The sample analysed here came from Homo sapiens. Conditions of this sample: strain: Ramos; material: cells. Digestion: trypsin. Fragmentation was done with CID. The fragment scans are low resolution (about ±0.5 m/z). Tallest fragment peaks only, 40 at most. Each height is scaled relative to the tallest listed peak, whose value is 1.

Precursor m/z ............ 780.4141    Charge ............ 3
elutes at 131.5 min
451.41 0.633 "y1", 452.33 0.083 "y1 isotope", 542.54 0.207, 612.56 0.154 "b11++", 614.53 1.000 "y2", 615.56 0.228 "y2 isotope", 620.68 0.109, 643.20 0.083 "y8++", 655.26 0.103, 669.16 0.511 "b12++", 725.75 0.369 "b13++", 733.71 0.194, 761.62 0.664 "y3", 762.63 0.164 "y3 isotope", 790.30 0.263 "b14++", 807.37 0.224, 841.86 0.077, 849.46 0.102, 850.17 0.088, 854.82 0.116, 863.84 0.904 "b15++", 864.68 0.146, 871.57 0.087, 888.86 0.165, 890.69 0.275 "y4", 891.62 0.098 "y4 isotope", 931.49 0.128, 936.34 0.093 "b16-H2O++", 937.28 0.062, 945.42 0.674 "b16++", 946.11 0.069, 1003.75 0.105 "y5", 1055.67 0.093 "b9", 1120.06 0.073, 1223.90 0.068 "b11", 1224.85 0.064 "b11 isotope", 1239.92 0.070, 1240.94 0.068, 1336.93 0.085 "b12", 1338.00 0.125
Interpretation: IGDQEFDHLPALLEFYK[TMTpro] (prob. 90%)
Mods: a TMTpro tag on K17; Elemental formula: C104[13C]7H164N22[15N]2O31; Monoisotopic mass: 2338.2170 Da; Precursor error: +1.5 ppm; Bonds covered: 7 of 16; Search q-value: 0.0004; Precursor neutral mass: 2338.220 Da; Residues the ladder does not order: I1-L9, P10-A11